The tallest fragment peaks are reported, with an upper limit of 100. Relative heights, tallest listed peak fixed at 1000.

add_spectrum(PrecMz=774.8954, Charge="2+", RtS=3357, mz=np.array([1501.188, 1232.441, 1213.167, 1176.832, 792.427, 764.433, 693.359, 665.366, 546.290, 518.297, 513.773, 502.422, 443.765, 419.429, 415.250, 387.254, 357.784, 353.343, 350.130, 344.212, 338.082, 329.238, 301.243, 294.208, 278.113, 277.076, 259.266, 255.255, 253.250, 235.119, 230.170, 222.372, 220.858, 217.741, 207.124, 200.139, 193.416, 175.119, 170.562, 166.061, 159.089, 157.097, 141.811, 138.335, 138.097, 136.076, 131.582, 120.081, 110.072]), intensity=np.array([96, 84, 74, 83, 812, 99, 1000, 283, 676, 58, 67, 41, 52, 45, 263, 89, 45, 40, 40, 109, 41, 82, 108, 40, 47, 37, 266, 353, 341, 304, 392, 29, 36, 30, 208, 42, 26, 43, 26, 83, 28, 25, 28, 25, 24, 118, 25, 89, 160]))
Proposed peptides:
1. [+229.1629]-NAMFVPHYNLN, 95%
Modifications: a TMT 6/10/11-plex tag on the N-terminus
Molecular formula: C68[13C]4H106N17[15N]O18S
Calculated monoisotopic mass: 1547.7758 Da
Precursor error: +0.3 ppm
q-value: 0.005
Neutral mass: 1547.776 Da
Termini: one end was not made by the enzyme
Stretches of unproven order: P6-H7, Y8-N11
Peak identities: imm(H) at 110.07; imm(F) at 120.08; imm(Y) at 136.08; int PH-CO at 207.12; intact tag at 230.17; int PH at 235.12; int YN at 278.11; b1 at 344.21; a2 at 387.25; b2 at 415.25; b7^2 at 513.77; a3 at 518.30; b3 at 546.29; a4 at 665.37; b4 at 693.36; a5 at 764.43; b5 at 792.43

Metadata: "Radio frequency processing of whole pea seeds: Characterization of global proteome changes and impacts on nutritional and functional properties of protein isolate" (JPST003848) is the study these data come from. Species: Lathyrus oleraceus subsp. oleraceus. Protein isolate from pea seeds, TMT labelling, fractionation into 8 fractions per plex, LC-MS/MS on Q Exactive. Sample details: material: seed protein isolate. The peptides result from digestion with trypsin. Acquisition was done on Q Exactive.